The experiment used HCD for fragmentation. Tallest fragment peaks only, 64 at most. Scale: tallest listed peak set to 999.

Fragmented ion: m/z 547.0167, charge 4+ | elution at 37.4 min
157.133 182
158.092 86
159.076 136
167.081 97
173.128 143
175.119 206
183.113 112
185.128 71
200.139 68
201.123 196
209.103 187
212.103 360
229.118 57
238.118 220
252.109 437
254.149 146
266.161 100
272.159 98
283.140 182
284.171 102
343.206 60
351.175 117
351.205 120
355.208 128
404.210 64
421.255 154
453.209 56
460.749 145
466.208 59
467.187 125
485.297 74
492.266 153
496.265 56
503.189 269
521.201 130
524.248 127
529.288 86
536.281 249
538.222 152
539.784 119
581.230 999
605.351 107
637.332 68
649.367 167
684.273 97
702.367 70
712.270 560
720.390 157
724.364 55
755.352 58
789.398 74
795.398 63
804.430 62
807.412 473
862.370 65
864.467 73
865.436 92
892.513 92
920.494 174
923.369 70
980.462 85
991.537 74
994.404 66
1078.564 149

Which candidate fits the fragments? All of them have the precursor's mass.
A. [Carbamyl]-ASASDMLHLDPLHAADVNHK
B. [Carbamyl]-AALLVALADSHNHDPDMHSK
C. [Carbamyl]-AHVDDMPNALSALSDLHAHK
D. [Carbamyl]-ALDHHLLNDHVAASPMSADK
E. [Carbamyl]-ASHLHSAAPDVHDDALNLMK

C = [Carbamyl]-AHVDDMPNALSALSDLHAHK.

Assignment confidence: 0.99
What each peak is:
mz,ion
284.171,y2+
355.208,y3+
492.266,y4+
605.351,y5+
807.412,y7+
404.210,y7++
920.494,y8+
460.749,y8++
991.537,y9+
496.265,y9++
1078.564,y10+
539.784,y10++
252.109,b2+
351.175,b3+
466.208,b4+
581.230,b5+
712.270,b6+
923.369,b8+
994.404,b9+
266.161,y2-H2O+
702.367,y6-H2O+
789.398,y7-H2O+
684.273,a6+
157.133,int AL-CO
159.076,int SA
173.128,int LS-CO
183.113,int LS-H2O
185.128,int AL
201.123,int LS
209.103,int HA
212.103,int PN
229.118,int DL
254.149,int ALS-H2O
272.159,int ALS
283.140,int PNA
453.209,int SDLH
467.187,int HVDD